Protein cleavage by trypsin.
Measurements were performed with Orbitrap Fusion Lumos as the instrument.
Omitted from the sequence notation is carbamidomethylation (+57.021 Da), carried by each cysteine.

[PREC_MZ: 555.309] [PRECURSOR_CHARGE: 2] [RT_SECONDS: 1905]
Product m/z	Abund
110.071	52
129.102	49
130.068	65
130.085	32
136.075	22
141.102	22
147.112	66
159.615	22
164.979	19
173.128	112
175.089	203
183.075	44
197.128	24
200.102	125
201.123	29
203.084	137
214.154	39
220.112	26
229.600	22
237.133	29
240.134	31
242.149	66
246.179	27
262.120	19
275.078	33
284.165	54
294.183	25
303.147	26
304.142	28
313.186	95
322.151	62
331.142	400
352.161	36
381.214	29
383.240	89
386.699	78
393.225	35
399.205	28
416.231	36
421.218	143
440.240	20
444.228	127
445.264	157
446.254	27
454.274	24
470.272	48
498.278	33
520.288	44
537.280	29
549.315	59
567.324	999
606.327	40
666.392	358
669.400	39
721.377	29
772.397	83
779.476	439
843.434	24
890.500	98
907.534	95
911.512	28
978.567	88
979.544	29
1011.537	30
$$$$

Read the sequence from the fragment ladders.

Precursor neutral mass is 1108.603 Da (m/z 555.309, charge state 2+).

y fragments, read from the C-terminus, starting with one water and one proton (19.018):
y1 147.112: +128.094 = K
y2 246.179: +99.067 = V
y3 383.240: +137.061 = H
y4 470.272: +87.032 = S
y5 567.324: +97.052 = P
y6 666.392: +99.068 = V
y7 779.476: +113.084 = L/I
y8 907.534: +128.058 = Q
y9 978.567: +71.033 = A
Last y ion to whole peptide (MH+): 131.04 = M

b series (read from the N-terminus; start 1.007, a proton):
b2 203.084: +202.077 = a gap (could be A + M, or D + S, or T + T, in either order)
b3 331.142: +128.058 = Q
b4 444.228: +113.086 = L/I

For the matched peptide, MAQLVPSHVK, the calculated mass is 1108.606 Da. Note that the steps do not separate L from I.

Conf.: very strong, 99%
Annotated peaks:
110.071 → imm H
129.102 → y1-H2O
130.085 → y1-NH3
147.112 → y1
175.089 → a2
197.128 → internal VP
200.102 → internal AQ
203.084 → b2
214.154 → internal QL-CO
237.133 → internal HV
242.149 → internal QL
246.179 → y2
284.165 → y5++
303.147 → a3
304.142 → internal PSH-H2O
313.186 → internal AQL
322.151 → internal PSH
331.142 → b3
383.240 → y3
416.231 → a4
421.218 → internal VPSH
444.228 → b4
445.264 → y8-H2O++
454.274 → y8++
470.272 → y4
549.315 → y5-H2O
567.324 → y5
666.392 → y6
779.476 → y7
890.500 → y8-NH3
907.534 → y8
978.567 → y9